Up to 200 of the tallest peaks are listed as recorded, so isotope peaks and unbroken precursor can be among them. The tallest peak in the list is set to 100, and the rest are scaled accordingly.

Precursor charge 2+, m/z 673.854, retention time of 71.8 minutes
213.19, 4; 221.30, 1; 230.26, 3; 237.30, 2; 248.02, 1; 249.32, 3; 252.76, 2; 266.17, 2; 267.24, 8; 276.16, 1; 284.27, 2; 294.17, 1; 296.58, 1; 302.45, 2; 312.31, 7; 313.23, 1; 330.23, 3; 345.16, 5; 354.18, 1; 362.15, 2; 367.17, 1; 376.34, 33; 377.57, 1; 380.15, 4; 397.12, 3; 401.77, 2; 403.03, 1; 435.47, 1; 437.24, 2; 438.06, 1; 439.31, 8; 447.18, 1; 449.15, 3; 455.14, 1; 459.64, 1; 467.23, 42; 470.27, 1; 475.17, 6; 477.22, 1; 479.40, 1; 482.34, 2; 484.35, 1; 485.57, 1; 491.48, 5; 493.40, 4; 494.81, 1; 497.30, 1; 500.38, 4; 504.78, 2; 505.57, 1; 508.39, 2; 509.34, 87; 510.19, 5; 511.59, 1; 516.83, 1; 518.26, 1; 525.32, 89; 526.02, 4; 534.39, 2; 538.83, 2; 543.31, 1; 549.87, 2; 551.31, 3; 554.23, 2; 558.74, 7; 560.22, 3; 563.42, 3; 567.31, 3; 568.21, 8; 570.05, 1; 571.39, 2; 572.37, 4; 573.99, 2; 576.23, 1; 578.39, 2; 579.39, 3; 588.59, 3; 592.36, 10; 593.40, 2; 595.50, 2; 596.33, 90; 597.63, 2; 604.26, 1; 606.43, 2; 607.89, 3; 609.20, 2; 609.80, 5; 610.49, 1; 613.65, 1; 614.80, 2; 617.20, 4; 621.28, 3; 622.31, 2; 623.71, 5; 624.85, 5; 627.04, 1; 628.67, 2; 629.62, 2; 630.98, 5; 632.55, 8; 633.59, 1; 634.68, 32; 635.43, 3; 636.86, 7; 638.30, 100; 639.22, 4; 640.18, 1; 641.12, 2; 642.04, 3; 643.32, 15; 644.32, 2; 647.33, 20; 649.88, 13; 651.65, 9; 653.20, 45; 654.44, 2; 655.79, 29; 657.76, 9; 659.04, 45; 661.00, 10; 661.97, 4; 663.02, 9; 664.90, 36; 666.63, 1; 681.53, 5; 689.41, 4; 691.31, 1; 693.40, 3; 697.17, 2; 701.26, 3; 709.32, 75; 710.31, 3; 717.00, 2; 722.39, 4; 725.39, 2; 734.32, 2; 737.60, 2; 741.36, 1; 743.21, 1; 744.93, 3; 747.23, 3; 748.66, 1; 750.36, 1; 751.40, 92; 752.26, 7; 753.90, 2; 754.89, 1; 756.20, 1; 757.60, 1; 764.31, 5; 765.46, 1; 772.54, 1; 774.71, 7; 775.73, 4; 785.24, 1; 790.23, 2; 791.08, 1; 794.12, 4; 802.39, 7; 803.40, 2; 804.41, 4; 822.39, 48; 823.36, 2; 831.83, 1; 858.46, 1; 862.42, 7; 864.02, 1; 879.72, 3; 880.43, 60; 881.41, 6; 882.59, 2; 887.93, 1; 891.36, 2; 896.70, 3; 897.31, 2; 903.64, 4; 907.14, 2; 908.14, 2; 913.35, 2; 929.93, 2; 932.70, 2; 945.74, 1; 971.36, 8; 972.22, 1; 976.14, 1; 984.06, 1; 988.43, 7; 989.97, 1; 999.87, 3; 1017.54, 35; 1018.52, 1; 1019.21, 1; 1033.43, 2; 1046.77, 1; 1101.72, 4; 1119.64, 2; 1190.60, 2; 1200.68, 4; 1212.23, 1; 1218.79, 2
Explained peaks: 638.30 y3, 751.40 y4, 596.33 b5, 525.32 y2, 509.34 y6^2, 709.32 b6, 880.43 y5, 822.39 b7, 467.23 b4, 664.90 precursor-H2O^2, 1017.54 y6, 376.34 y1 or y4^2, 971.36 b8, 862.42 y5-H2O, 752.26 y4 iso1, 881.41 y5 iso1, 639.22 y3 iso1, 804.41 b7-H2O, 449.15 b4-H2O, 330.23 b3, 621.28 y3-NH3, 710.31 b6 iso1, 823.36 b7 iso1, 1018.52 y6 iso1, 972.22 b8 iso1
Candidates:
- (ac)-STVHEILC(mmts)K(tmt) (99%)
PTMs: acetylation on the N-terminus, methylthio (MMTS) blocking on C8 and a TMT 6/10/11-plex tag on K9; Elemental formula: C55[13C]4H100N13[15N]O17S2; Calculated monoisotopic mass: 1345.6937 Da; Share of listed intensity explained: 56%; Bonds covered: 6 of 8; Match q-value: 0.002; Observed mass: 1345.693 Da

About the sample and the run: Derived from Homo sapiens. Proteins were cut into peptides with trypsin. MS/MS on Orbitrap Fusion Lumos, fragmentation by CID. MS2 resolution: low (0.5 m/z tolerance).